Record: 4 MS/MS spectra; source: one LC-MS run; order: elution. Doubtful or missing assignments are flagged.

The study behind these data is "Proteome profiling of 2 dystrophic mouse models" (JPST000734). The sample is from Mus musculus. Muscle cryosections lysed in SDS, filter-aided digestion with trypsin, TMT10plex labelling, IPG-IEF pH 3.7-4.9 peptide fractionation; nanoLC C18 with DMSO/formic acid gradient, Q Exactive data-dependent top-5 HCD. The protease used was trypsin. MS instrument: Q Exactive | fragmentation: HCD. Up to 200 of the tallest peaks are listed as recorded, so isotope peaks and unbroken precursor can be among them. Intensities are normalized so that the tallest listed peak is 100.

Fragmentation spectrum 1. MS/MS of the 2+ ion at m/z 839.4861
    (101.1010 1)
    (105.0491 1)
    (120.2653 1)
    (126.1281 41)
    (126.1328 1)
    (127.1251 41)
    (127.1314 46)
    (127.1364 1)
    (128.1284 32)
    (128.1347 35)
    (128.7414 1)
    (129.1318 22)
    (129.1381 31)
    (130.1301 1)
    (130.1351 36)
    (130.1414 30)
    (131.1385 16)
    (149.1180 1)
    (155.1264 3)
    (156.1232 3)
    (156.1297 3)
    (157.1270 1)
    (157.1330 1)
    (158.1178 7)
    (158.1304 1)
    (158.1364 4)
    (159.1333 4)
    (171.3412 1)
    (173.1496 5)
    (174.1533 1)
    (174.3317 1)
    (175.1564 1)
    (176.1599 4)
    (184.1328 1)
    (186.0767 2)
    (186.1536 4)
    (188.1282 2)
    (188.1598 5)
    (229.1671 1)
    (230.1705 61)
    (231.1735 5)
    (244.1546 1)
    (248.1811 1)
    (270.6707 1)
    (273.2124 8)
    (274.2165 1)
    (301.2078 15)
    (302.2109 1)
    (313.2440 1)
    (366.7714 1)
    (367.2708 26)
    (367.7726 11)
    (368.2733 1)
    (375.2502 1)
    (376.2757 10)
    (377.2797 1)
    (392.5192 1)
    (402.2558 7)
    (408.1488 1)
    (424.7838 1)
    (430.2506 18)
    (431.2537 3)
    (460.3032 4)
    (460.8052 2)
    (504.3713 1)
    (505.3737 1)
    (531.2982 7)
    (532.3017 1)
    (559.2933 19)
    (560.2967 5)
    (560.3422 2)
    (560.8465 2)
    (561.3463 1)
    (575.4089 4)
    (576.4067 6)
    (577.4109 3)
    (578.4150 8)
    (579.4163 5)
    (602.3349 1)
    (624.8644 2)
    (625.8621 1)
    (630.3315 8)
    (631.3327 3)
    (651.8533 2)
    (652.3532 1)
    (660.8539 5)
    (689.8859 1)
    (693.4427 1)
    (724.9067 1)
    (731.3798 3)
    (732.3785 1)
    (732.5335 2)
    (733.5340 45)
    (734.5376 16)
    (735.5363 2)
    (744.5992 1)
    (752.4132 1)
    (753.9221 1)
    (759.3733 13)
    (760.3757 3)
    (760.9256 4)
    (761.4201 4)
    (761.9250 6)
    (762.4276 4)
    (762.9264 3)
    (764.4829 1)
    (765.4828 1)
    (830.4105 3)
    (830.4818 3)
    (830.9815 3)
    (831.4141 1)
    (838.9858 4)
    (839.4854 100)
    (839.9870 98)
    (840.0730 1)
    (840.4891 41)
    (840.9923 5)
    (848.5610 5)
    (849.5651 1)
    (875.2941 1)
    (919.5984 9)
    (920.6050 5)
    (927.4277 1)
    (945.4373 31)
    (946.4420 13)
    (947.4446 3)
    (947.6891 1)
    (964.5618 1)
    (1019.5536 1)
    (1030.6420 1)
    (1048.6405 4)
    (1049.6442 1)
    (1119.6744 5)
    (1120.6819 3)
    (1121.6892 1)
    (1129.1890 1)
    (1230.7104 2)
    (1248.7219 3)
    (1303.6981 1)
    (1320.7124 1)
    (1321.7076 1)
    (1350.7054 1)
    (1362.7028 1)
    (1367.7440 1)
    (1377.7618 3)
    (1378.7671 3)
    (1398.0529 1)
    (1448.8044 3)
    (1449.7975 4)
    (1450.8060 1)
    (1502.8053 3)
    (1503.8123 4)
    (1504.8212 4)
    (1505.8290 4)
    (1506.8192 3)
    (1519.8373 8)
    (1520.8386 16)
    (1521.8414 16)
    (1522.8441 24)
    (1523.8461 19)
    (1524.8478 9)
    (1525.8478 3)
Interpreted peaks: none made
Possible identities: no peptide assigned

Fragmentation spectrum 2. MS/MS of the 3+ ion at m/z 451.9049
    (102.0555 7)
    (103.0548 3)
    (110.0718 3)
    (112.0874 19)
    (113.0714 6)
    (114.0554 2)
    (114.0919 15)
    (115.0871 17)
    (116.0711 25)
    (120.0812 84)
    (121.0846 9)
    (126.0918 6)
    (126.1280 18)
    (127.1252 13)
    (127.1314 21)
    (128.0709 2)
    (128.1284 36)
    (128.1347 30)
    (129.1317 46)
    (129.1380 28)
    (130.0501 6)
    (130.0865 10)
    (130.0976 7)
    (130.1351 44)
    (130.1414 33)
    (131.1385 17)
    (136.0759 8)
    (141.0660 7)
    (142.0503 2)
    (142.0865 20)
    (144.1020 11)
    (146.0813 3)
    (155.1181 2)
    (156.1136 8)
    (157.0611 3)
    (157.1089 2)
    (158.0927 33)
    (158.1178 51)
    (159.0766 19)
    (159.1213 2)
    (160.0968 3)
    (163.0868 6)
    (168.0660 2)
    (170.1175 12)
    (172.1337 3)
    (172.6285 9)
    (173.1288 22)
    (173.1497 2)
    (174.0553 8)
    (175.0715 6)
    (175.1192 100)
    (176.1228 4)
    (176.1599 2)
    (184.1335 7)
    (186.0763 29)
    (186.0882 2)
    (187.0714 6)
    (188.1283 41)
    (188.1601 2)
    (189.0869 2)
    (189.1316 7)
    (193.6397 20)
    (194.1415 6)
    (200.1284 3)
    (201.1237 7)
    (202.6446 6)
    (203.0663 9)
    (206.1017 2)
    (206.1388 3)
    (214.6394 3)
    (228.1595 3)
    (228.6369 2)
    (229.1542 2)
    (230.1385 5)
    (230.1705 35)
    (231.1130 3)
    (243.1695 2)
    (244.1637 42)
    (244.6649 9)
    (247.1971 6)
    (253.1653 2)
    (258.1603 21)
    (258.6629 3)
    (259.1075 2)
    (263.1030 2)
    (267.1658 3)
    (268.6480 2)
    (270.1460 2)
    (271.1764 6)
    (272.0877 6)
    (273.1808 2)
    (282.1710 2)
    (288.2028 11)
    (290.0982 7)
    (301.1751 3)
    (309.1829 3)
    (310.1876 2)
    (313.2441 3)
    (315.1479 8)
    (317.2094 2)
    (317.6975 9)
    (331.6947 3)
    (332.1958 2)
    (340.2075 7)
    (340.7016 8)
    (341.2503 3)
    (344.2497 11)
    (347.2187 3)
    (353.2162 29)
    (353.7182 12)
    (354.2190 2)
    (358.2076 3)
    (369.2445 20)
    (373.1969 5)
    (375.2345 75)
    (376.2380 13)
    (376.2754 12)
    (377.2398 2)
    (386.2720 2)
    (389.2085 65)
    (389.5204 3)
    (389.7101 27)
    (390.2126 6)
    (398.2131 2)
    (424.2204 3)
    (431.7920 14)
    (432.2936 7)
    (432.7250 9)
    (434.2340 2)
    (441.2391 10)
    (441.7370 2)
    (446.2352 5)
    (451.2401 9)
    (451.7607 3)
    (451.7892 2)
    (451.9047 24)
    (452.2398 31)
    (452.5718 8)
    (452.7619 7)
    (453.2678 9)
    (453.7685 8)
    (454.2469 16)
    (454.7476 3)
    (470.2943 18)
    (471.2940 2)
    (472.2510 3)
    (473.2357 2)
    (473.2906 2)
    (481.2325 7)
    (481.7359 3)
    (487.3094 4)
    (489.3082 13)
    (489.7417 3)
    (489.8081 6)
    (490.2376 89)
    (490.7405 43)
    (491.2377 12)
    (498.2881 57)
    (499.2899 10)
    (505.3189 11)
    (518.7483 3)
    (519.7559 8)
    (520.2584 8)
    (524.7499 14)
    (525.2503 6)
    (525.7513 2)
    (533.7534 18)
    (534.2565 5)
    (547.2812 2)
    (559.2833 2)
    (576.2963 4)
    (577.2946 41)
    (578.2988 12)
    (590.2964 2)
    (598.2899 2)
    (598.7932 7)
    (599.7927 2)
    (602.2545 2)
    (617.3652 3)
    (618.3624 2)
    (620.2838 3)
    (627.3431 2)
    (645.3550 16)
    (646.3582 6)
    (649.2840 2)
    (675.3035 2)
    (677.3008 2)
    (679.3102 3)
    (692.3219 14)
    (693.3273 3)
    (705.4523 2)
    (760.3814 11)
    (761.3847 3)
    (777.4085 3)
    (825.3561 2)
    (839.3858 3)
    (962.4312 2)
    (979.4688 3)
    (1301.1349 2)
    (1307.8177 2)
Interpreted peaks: y1+ +R at 175.1192; y2+ +L at 288.2028; y3+ +S at 375.2345; y5+ +SD at 577.2946; y6+ +D at 692.3219; y7+ +F at 839.3858; b1+ +(+229.16)-R at 386.2720; b1++ at 193.6397; b2++ +E at 258.1603; b3++ +F at 331.6947; b4+ +D at 777.4085; b4++ at 389.2085; b5++ +S at 432.7250; b6+ +D at 979.4688; b6++ at 490.2376; b7++ +S at 533.7534; b8++ +L at 590.2964; y1-H2O+ at 157.1089; y1-NH3+ at 158.0927; y2-NH3+ at 271.1764; y3-NH3+ at 358.2076; y4-H2O+ at 472.2510; y4-NH3+ at 473.2357; y5-H2O+ at 559.2833; b2-NH3+ at 498.2881; b3-NH3+ at 645.3550; b4-NH3+ at 760.3814; b6-H2O++ at 481.2325; b7-H2O++ at 524.7499; parent+++ at 451.9047; int(SL-CO) at 173.1288; int(DS-CO) at 175.0715; int(SL) at 201.1237; int(DS) at 203.0663; int(FD) at 263.1030; int(SDS-H2O) at 272.0877; int(SDS) at 290.0982; immonium E at 102.0555; immonium R-NH3 at 112.0874; immonium F at 120.0812; tag ion at 230.1705; reporter ion at 126.1280; reporter ion at 127.1252; reporter ion at 127.1314; reporter ion at 128.1284; reporter ion at 128.1347; reporter ion at 129.1317; reporter ion at 129.1380; reporter ion at 130.1351; reporter ion at 130.1414; reporter ion at 131.1385; immonium F isotope at 121.0846; y1+ isotope at 176.1228; b1++ isotope at 194.1415; b2++ isotope at 258.6629; b3++ isotope at 332.1958; y3+ isotope at 376.2380; y3+ 2nd isotope at 377.2398; b4++ isotope at 389.7101; b4++ 2nd isotope at 390.2126; parent+++ isotope at 452.2398; parent+++ 2nd isotope at 452.5718; b6-H2O++ isotope at 481.7359; b6++ isotope at 490.7405; b6++ 2nd isotope at 491.2377; b2-NH3+ isotope at 499.2899; b7-H2O++ isotope at 525.2503; b7-H2O++ 2nd isotope at 525.7513; b7++ isotope at 534.2565; y5+ isotope at 578.2988; b3-NH3+ isotope at 646.3582; y6+ isotope at 693.3273; b4-NH3+ isotope at 761.3847
Possible identities: {"(+229.16)-REFDSDSLR": 0.99}

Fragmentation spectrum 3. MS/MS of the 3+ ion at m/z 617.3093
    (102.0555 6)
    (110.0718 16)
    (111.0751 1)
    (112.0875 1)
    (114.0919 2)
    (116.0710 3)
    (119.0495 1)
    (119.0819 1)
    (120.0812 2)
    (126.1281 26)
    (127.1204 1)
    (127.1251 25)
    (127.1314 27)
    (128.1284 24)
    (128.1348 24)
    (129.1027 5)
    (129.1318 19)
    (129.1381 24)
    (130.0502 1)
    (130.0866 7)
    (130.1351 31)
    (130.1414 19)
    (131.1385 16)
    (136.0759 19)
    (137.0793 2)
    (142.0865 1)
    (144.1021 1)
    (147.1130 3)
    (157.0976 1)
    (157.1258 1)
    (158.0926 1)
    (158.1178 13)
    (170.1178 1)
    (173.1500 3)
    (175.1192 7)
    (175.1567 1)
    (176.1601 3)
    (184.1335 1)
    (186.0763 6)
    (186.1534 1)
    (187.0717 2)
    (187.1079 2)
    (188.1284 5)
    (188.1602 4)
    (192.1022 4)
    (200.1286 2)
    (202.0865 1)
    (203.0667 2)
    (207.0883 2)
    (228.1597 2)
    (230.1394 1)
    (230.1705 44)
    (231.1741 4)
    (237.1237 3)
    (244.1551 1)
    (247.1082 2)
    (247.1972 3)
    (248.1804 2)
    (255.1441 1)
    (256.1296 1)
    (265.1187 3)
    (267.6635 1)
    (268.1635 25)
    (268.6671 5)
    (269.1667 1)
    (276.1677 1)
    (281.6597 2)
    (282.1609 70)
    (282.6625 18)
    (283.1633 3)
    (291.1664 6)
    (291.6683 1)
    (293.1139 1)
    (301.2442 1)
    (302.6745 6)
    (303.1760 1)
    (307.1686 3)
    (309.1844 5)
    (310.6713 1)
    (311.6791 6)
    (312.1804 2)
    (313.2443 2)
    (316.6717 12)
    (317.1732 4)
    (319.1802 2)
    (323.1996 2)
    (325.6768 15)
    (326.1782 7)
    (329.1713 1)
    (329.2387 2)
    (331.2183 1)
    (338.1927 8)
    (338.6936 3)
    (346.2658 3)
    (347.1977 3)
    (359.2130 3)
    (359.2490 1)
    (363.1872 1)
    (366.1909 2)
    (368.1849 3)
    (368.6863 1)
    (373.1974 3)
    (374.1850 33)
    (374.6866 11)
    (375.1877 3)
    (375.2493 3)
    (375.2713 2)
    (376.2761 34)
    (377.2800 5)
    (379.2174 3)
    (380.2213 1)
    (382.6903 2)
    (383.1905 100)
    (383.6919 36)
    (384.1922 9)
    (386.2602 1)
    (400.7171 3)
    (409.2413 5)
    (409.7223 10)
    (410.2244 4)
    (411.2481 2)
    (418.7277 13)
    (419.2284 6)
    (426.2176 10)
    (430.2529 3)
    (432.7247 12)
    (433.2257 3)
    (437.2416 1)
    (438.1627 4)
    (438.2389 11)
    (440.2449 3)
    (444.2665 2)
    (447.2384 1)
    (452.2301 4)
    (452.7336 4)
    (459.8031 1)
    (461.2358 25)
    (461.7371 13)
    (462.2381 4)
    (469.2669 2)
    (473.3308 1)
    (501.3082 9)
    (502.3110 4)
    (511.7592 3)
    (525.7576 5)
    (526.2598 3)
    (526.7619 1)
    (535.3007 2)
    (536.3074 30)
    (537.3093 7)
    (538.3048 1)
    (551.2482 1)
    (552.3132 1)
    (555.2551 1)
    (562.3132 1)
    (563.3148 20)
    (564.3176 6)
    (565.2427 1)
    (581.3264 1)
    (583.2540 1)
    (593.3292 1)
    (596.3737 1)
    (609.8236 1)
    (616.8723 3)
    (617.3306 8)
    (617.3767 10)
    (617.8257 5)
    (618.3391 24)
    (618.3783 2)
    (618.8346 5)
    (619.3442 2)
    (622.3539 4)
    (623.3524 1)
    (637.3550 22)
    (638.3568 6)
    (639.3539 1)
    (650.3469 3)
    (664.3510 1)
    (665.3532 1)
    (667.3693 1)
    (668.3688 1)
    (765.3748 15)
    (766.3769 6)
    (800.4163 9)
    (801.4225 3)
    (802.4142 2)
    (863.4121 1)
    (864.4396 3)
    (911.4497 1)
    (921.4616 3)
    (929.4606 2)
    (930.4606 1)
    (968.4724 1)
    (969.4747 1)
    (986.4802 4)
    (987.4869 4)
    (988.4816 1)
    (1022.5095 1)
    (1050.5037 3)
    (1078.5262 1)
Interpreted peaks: y1+ +K(+229.16) at 376.2761; y2+ +C(+57.02) at 536.3074; y3+ +T at 637.3550; y3++ at 319.1802; y4+ +Y at 800.4163; y4++ at 400.7171; y5+ +E at 929.4606; y6+ +G at 986.4802; b1+ +(+229.16)-V at 329.2387; b3+ +D(-18.01)H at 563.3148; b3++ at 282.1609; b4+ +S at 650.3469; b4++ at 325.6768; b5+ +D at 765.3748; b5++ at 383.1905; b6+ +V at 864.4396; b6++ at 432.7247; b7+ +G at 921.4616; b7++ at 461.2358; b8+ +E at 1050.5037; b8++ at 525.7576; y1-NH3+ at 359.2490; y3-H2O+ at 619.3442; y3-NH3++ at 310.6713; y5-H2O+ at 911.4497; y6-H2O+ at 968.4724; b4-H2O++ at 316.6717; b5-H2O++ at 374.1850; b7-H2O++ at 452.2301; a1+ at 301.2442; a4+ at 622.3539; a8+ at 1022.5095; int(VG-CO) at 129.1027; int(VG) at 157.0976; int(GE) at 187.0717; int(SD) at 203.0667; int(YT-CO) at 237.1237; int(YT-H2O) at 247.1082; int(YT) at 265.1187; int(EY) at 293.1139; immonium E at 102.0555; immonium H at 110.0718; immonium Y at 136.0759; tag ion at 230.1705; reporter ion at 126.1281; reporter ion at 127.1204; reporter ion at 127.1251; reporter ion at 127.1314; reporter ion at 128.1284; reporter ion at 128.1348; reporter ion at 129.1318; reporter ion at 129.1381; reporter ion at 130.1351; reporter ion at 130.1414; reporter ion at 131.1385; immonium H isotope at 111.0751; immonium Y isotope at 137.0793; tag ion isotope at 231.1741; b3++ isotope at 282.6625; b3++ 2nd isotope at 283.1633; b4-H2O++ isotope at 317.1732; b4++ isotope at 326.1782; b5-H2O++ isotope at 374.6866; b5-H2O++ 2nd isotope at 375.1877; y1+ isotope at 377.2800; b5++ isotope at 383.6919; b5++ 2nd isotope at 384.1922; b6++ isotope at 433.2257; b7-H2O++ isotope at 452.7336; b7++ isotope at 461.7371; b7++ 2nd isotope at 462.2381; b8++ isotope at 526.2598; b8++ 2nd isotope at 526.7619; y2+ isotope at 537.3093; b3+ isotope at 564.3176; a4+ isotope at 623.3524; y3+ isotope at 638.3568; b5+ isotope at 766.3769; y4+ isotope at 801.4225; y5+ isotope at 930.4606; y6-H2O+ isotope at 969.4747; y6+ isotope at 987.4869; y6+ 2nd isotope at 988.4816
Possible identities: {"(+229.16)-VD(-18.01)HSDVGEYTC(+57.02)K(+229.16)": 0.65, "(+229.16)-VDHS(-18.01)DVGEYTC(+57.02)K(+229.16)": 0.10}
Same sequence; the site is what is uncertain.

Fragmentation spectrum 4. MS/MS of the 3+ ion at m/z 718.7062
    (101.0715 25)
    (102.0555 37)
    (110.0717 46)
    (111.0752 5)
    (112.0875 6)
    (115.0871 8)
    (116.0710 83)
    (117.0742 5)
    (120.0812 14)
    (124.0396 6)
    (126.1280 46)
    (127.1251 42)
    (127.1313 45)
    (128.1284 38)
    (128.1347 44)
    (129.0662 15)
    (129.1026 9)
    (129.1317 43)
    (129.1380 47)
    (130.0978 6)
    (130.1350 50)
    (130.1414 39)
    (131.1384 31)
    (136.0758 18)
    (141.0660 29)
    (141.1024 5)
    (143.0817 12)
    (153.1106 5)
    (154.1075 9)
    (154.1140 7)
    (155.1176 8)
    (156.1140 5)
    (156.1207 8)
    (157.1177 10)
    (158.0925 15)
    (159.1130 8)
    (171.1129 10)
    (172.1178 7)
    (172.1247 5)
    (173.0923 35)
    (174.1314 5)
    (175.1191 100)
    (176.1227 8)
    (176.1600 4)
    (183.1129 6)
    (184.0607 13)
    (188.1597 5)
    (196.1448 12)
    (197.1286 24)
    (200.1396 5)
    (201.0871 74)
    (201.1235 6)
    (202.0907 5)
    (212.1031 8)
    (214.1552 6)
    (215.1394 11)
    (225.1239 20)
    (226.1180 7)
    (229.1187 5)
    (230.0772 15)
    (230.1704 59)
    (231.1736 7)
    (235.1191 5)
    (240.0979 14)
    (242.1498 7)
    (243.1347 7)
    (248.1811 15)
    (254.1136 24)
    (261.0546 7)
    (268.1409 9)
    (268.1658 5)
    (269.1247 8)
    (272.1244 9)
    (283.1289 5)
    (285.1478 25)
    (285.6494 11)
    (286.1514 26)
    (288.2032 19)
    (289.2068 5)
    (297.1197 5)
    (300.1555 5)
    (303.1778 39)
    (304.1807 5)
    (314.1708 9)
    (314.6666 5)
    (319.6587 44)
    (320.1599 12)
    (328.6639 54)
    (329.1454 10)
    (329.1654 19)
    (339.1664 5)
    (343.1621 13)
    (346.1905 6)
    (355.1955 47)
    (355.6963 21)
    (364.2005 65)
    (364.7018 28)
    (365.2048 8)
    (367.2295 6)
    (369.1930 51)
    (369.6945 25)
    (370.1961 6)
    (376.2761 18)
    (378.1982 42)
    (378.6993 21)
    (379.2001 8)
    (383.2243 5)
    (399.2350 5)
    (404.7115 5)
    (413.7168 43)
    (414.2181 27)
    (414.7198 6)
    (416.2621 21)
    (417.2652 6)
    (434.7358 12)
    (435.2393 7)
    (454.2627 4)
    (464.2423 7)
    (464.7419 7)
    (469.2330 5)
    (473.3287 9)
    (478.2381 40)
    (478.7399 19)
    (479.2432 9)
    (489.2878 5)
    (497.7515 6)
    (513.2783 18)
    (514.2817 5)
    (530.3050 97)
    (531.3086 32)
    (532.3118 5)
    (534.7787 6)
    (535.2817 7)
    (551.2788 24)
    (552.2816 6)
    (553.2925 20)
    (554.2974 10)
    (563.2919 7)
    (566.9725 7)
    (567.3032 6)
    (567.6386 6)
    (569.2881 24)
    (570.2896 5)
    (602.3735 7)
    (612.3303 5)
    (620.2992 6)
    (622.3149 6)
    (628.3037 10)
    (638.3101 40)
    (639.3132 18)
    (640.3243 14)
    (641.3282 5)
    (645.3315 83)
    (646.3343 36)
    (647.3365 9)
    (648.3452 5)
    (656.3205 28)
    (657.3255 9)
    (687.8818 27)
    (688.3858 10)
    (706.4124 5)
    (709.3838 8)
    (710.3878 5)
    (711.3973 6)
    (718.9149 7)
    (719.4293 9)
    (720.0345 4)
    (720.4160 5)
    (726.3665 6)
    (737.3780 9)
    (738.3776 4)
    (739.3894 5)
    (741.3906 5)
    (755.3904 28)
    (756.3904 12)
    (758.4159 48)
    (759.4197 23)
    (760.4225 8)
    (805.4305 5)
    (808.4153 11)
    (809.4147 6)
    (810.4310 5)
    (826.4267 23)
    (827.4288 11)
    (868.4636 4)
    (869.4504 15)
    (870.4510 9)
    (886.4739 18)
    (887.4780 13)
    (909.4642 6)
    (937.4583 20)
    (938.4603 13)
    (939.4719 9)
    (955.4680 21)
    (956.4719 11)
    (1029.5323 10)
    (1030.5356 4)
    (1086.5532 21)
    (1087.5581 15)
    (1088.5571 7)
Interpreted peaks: y1+ +R at 175.1191; y2+ +Q at 303.1778; y3+ +L at 416.2621; y4+ +N at 530.3050; y5+ +D at 645.3315; y6+ +I at 758.4159; y7+ +Q at 886.4739; b1+ +(+229.16)-H(+15.99) at 383.2243; b2+ +A at 454.2627; b3+ +D at 569.2881; b3++ at 285.1478; b12++ at 755.3904; y1-NH3+ at 158.0925; y2-NH3+ at 286.1514; y3-NH3+ at 399.2350; y4-NH3+ at 513.2783; y5-NH3+ at 628.3037; y6-NH3+ at 741.3906; y7-H2O+ at 868.4636; y7-NH3+ at 869.4504; y7-H2O++ at 434.7358; b3-H2O+ at 551.2788; int(VAE) at 300.1555; int(AEL) at 314.1708; int(IDN) at 343.1621; immonium Q at 101.0715; immonium E at 102.0555; immonium H at 110.0717; immonium R-NH3 at 112.0875; tag ion at 230.1704; reporter ion at 126.1280; reporter ion at 127.1251; reporter ion at 127.1313; reporter ion at 128.1284; reporter ion at 128.1347; reporter ion at 129.1317; reporter ion at 129.1380; reporter ion at 130.1350; reporter ion at 130.1414; reporter ion at 131.1384; immonium H isotope at 111.0752; y1+ isotope at 176.1227; tag ion isotope at 231.1736; b3++ isotope at 285.6494; y2+ isotope at 304.1807; y3+ isotope at 417.2652; y7-H2O++ isotope at 435.2393; y4-NH3+ isotope at 514.2817; y4+ isotope at 531.3086; y4+ 2nd isotope at 532.3118; b3-H2O+ isotope at 552.2816; b3+ isotope at 570.2896; y5+ isotope at 646.3343; y5+ 2nd isotope at 647.3365; y5+ 3rd isotope at 648.3452; y6+ isotope at 759.4197; y6+ 2nd isotope at 760.4225; y7-NH3+ isotope at 870.4510; y7+ isotope at 887.4780
Possible identities: {"(+229.16)-H(+15.99)ADTVAELGEQIDNLQR": 0.45}